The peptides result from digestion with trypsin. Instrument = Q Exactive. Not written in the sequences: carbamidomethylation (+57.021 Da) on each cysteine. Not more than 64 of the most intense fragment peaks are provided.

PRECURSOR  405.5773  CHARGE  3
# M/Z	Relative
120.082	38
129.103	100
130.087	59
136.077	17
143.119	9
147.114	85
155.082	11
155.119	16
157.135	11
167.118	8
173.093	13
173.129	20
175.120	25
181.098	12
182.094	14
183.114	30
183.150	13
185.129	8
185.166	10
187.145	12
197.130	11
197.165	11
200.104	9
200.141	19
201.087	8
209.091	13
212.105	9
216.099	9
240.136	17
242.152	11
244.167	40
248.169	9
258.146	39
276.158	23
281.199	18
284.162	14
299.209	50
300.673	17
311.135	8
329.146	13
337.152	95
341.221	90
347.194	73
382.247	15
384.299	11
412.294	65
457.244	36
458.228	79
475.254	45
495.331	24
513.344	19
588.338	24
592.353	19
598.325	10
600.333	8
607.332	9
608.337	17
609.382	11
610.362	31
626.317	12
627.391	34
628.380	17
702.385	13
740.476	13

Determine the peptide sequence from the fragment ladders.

In neutral form, the 3+ precursor at m/z 405.5773 has a mass of 1213.710 Da.

y series from the C-terminal end, starting value H2O + H+ (19.018):
y1 147.114: +128.096 = K
y2 276.158: +129.044 = E
y3 347.194: +71.036 = A
y4 475.254: +128.060 = Q
y5 588.338: +113.084 = L/I
y6 702.385: +114.047 = N
Delta mass, final y ion to intact peptide (MH+): 512.33 = unidentified residues

With a proton (1.007) as the starting point, the b ladder from the N-terminus reads:
b2 200.141: +199.134 = a gap (could be A + K, in either order)
b3 299.209: +99.068 = V
b4 412.294: +113.085 = L/I
b5 513.344: +101.050 = T
b6 627.391: +114.047 = N
b7 740.476: +113.085 = L/I

That gives <199.134>VLTNLQAEK; these steps do not settle the rest. L = Leu or Ile.

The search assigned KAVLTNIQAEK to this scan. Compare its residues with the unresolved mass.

199.134: KA, 199.132 by calculation
Total: 1213.703 Da calculated, 1213.710 Da from the precursor.

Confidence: 99%
Fragment matches:
  129.103 y1-H2O
  130.087 y1-NH3
  147.114 y1
  173.093 internal AE-CO
  183.114 b2-NH3
  200.104 internal QA
  200.141 b2
  201.087 internal AE
  216.099 internal TN
  242.152 internal IQ
  248.169 b5-H2O++
  258.146 y2-H2O
  276.158 y2
  281.199 b3-H2O
  299.209 b3
  311.135 internal QAE-H2O
  329.146 internal QAE
  347.194 y3
  384.299 a4
  412.294 b4
  457.244 y4-H2O
  458.228 y4-NH3
  475.254 y4
  495.331 b5-H2O
  513.344 b5
  588.338 y5
  609.382 b6-H2O
  610.362 b6-NH3
  627.391 b6
  702.385 y6
  740.476 b7